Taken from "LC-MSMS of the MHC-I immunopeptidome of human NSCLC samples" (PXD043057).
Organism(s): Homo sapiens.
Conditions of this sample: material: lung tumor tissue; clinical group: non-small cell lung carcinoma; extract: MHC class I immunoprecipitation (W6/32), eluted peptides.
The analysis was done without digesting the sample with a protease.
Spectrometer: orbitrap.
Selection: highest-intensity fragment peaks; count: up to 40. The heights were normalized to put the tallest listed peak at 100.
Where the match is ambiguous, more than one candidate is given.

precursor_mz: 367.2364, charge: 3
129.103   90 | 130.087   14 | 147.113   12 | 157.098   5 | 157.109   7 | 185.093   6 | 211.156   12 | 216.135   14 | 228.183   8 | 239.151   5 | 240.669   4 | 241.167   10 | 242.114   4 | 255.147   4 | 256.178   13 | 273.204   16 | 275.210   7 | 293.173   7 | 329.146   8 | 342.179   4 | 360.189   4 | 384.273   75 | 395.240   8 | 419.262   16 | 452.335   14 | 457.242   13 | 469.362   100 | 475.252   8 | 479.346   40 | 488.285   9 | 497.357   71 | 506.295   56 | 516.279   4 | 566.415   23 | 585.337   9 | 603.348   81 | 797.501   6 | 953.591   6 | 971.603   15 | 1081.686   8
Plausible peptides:
  RVKLPSGSKK - 0.99
Chemical formula: C48H90N16O13
Error: +0.0 ppm
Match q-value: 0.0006
From protein: Large ribosomal subunit protein uL2 (RPL8, P62917)
Residues: 147-156
Protein's organism: Homo sapiens
Fragment annotation: 469.362 (a4), 129.103 (y1-H2O), 603.348 (y6), 384.273 (b3), 497.357 (b4), 506.295 (y5), 479.346 (b4-H2O), 419.262 (y4), 216.135 (int(SK)), 130.087 (y1-NH3), 457.242 (int(PSGSK)), 256.178 (b2), 147.113 (y1), 488.285 (y5-H2O), 585.337 (y6-H2O), 329.146 (int(PSGS)), 228.183 (a2), 275.210 (y2), 293.173 (y6-H2O 2+), 953.591 (b9), 185.093 (int(PS)), 239.151 (b2-NH3), 157.098 (int(PS-CO)), 360.189 (int(SGSK)), 240.669 (b4-NH3 2+), 242.114 (int(PSG))